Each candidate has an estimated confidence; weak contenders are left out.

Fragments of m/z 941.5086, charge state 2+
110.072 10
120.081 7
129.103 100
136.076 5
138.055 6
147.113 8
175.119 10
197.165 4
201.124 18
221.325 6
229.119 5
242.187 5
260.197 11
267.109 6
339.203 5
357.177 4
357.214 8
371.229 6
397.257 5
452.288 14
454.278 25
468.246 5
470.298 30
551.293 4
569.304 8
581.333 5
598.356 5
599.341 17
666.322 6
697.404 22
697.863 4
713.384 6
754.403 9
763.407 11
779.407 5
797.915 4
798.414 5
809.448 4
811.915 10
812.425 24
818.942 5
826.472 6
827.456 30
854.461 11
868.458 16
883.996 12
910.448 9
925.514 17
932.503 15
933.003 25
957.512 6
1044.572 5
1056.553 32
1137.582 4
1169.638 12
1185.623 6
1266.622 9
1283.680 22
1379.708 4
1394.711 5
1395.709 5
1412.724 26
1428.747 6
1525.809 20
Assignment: DLKLENLMLDKDGHIK
Probability correct: 0.50
Runners-up: DIKLENLMLDKDGHIK - 0.50
Explained peaks (first sequence):
129.103	y1-H2O
1056.553	y9
470.298	b4
827.456	y14++
1412.724	y12
454.278	y4
933.003	precursor-NH3++
812.425	y7
697.404	y6
1283.680	y11
1525.809	y13
201.124	a2
599.341	b5
925.514	y8
868.458	b15++
932.503	precursor-H2O++
452.288	b4-H2O
1169.638	y10
883.996	y15++
763.407	y13++
260.197	y2
110.072	imm. H
811.915	b14++
754.403	y13-H2O++
357.214	b3
147.113	y1
569.304	y5
1185.623	b10
1428.747	b12
713.384	b6
957.512	b8
826.472	b7
371.229	internal KLE
1395.709	y12-NH3
1394.711	y12-H2O
339.203	b3-H2O
581.333	b5-H2O
229.119	b2
397.257	y3
242.187	y2-H2O
818.942	y14-NH3++
697.863	y12-H2O++
357.177	internal LEN
809.448	b7-NH3
551.293	y5-H2O

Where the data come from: The sample is from Homo sapiens. Experimental condition: material: bladder tissue; method: LC-MS/MS, Q Exactive HF. The digest was prepared with trypsin. For these spectra the fragmentation method was HCD.